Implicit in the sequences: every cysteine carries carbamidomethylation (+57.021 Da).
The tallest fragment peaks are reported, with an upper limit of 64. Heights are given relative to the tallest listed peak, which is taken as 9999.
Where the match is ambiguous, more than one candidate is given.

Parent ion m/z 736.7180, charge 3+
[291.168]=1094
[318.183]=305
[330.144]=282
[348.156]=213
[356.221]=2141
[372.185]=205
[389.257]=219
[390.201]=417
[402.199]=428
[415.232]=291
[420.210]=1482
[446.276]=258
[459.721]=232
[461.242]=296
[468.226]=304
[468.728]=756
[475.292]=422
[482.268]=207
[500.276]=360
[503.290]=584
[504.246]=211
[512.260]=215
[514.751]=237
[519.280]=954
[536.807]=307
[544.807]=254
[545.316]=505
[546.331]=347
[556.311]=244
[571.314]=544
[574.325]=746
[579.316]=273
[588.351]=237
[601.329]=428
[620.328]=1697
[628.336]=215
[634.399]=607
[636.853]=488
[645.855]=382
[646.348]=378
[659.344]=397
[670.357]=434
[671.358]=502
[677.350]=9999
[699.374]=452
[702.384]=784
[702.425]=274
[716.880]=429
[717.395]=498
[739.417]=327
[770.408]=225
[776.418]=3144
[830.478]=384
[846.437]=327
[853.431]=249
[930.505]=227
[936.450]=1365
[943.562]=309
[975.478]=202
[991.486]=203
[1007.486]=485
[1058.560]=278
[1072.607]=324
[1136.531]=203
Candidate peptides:
  LLEFAQKLEEACVGTVESGK - near certain
Modified residues: only the fixed ones | Molecular formula: C96H158N24O33S | Precursor error: +8.0 ppm | Matched intensity: 77% | Bonds covered: 16 of 19 | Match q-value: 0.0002 | Neutral mass: 2207.132 Da | Stretches of unproven order: S18-K20
Marked peaks: 291.168 (y3); 420.210 (y4); 519.280 (y5); 620.328 (y6); 677.350 (y7); 776.418 (y8); 936.450 (y9); 468.728 (y9 2+); 1007.486 (y10); 504.246 (y10 2+); 1136.531 (y11); 853.431 (y16 2+); 991.486 (y18 2+); 356.221 (b3); 503.290 (b4); 574.325 (b5); 702.384 (b6); 830.478 (b7); 943.562 (b8); 1072.607 (b9); 536.807 (b9 2+); 601.329 (b10 2+); 636.853 (b11 2+); 402.199 (y4-H2O); 659.344 (y7-H2O); 459.721 (y9-H2O 2+); 556.311 (b5-H2O); 628.336 (b11-NH3 2+); 475.292 (a4); 546.331 (a5); 330.144 (int. EFA-H2O); 348.156 (int. EFA); 390.201 (int. LEF); 461.242 (int. LEFA); 500.276 (int. KLEE)

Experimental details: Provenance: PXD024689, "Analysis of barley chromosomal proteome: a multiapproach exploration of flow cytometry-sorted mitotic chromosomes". Sample origin: Hordeum vulgare. Formaldehyde-fixed flow-sorted chromosomes were decrosslinked by heat, DNA digested by nuclease, proteins digested with trypsin in-gel or in-solution, peptides fractionated by SCX or reversed-phase microgradient, then nanoLC-MS/MS on a maXis UHR-Q-TOF, top-5 data-dependent CID. The sample: strain: Morex. Digestion of the proteins employed trypsin. Run on maXis.